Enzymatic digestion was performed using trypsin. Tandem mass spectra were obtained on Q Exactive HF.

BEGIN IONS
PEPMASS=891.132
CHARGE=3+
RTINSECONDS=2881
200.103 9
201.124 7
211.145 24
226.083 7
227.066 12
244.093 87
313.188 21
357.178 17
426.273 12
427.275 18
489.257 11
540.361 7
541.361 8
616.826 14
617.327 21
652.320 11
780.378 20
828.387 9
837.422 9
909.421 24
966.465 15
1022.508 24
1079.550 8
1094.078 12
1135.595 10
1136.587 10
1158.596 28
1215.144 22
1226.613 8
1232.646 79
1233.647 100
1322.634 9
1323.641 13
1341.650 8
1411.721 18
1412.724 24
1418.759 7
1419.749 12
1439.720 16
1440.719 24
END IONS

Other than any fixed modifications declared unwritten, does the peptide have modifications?
No, none.

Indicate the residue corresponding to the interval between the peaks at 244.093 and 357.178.
The gap is 113.085, which matches leucine or isoleucine (L/I), residue mass 113.084.

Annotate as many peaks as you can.
  489.257 y(3) +WQR
  652.320 y(4) +Y
  780.378 y(5) +Q
  909.421 y(6) +E
  1022.508 y(7) +L
  1135.595 y(8) +L
  1232.646 y(9) +P
  616.826 y(9)^2+
  1418.759 y(11) +SV
  244.093 b(2) +DQ
  357.178 b(3) +I
  828.387 b(7)
  1439.720 b(13)
  226.083 b(2)-H2O
  227.066 b(2)-NH3
  1322.634 b(12)-H2O
  1411.721 a(13)
  201.124 int. TV
  211.145 int. PL
  617.327 y(9)^2+ iso1
  1233.647 y(9) iso1
  1323.641 b(12)-H2O iso1
  1412.724 a(13) iso1
  1440.719 b(13) iso1

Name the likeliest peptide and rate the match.
DQIEADRPQTVSVPLLEQYWQR
Assignment confidence: very strong

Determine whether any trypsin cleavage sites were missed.
Missed sites: 0.

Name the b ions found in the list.
b2, b3, b7 and b13.